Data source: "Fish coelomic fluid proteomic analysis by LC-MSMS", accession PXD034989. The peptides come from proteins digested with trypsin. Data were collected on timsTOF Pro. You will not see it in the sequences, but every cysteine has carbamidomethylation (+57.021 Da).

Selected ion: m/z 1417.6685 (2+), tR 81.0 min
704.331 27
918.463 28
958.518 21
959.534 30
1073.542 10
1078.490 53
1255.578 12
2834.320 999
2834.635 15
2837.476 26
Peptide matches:
1) TNLEM(+15.99)VTICPDCPTLDPLNSTEGLK, probability 0.60
2) something unlisted, probability 0.40
Ion assignments:
- 958.52: y9
- 1073.54: y10
- 704.33: b6
- 918.46: b8
- 1078.49: b9
- 2834.32: precursor